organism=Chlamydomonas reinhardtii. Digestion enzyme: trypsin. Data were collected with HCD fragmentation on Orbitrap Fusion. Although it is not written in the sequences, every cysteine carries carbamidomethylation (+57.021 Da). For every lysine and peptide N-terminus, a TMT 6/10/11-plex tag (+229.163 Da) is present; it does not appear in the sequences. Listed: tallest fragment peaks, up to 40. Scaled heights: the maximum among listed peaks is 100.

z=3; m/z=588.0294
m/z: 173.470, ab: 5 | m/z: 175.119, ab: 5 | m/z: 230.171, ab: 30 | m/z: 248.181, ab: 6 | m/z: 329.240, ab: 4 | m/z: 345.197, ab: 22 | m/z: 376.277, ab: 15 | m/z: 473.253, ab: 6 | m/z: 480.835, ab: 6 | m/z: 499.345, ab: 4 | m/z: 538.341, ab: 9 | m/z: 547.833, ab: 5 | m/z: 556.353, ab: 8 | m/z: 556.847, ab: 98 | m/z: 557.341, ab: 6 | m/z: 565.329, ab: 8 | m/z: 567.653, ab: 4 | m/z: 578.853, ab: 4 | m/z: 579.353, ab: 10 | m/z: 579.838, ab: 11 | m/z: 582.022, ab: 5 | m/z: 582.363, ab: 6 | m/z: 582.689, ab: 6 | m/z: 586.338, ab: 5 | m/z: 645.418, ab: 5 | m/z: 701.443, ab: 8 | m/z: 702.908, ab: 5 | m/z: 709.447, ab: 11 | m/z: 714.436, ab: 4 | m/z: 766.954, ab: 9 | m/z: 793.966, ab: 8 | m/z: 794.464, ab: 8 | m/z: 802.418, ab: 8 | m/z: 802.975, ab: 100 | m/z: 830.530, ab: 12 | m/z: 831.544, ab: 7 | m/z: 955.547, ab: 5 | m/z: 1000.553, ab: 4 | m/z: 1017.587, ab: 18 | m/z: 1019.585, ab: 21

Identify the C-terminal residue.
The residue is lysine (K).

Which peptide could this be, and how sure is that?
DQISEVQKK
Confidence: confident

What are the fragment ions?
whole tag 230.171
b1 345.197
y1 376.277
b2 473.253
y4 2+ 480.835
precursor-H2O 3+ 582.022
precursor-NH3 3+ 582.363
b3 586.338
y7 2+ 645.418
y8 2+ 709.447
b5 802.418

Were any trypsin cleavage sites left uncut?
1 altogether: after K8.

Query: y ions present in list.
y1, y4, y7 and y8.

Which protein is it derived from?
Large ribosomal subunit protein eL24-related N-terminal domain-containing protein (CHLRE_09g391097v5, A0A2K3DE61), residues 88 to 96.